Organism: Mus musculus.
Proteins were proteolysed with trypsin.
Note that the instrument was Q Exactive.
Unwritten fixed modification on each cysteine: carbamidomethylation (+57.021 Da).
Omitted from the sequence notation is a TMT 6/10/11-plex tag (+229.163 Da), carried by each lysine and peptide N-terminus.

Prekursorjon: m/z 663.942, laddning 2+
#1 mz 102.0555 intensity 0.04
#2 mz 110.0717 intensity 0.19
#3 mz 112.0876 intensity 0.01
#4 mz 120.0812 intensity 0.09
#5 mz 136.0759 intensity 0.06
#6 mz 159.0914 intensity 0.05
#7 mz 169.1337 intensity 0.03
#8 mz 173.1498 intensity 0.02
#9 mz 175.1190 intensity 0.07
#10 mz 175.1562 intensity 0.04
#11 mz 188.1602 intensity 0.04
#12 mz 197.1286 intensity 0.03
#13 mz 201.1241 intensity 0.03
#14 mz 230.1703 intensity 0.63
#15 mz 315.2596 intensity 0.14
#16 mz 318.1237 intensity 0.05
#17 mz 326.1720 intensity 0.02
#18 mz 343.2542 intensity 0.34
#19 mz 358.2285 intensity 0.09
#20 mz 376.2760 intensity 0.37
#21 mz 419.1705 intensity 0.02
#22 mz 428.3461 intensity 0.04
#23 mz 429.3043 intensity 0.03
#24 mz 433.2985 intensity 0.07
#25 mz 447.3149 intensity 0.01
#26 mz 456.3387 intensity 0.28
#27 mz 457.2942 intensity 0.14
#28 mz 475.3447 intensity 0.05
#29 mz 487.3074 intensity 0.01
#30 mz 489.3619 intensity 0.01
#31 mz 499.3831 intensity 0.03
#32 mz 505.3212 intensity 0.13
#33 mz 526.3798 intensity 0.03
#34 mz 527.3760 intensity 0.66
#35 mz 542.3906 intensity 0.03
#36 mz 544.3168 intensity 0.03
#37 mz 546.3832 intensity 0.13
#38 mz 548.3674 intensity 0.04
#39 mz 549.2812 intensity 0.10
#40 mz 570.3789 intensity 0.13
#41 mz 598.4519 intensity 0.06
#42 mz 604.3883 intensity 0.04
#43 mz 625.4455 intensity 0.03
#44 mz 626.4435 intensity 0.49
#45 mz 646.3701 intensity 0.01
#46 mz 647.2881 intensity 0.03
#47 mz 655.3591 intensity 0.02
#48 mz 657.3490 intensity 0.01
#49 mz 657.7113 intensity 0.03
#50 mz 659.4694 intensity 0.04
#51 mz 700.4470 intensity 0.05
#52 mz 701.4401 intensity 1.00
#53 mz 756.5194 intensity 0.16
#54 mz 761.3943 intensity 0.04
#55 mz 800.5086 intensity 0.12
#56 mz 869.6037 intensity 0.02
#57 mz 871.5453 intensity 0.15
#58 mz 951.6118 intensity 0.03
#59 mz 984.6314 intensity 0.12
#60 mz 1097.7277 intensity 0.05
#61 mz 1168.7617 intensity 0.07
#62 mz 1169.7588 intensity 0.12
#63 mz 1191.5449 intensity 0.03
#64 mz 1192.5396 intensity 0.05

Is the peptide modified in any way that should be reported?
No modifications to list.

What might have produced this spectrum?
1) LLAVPVEK, very strong, 99%

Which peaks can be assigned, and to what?
y(1) (376.2760), y(2) (505.3212), y(3) (604.3883), y(4) (701.4401), y(5) (800.5086), y(6) (871.5453), y(7) (984.6314), b(1) (343.2542), b(2) (456.3387), b(3) (527.3760), b(4) (626.4435), b(7) (951.6118), y(2)-H2O (487.3074), a(1) (315.2596), a(2) (428.3461), a(3) (499.3831), a(4) (598.4519), VP-CO internal (169.1337), VP internal (197.1286), PVE internal (326.1720), imm(E) (102.0555), tag ion (230.1703)

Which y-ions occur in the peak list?
y1, y2, y3, y4, y5, y6 and y7.

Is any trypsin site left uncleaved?
Zero missed sites.

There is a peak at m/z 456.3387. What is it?
Peak m/z 456.3387 -> b(2): the first 2 residues (LL), charge 1+.

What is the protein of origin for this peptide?
WD repeat and HMG-box DNA-binding protein 1 (Wdhd1, P59328), residues 201 to 208.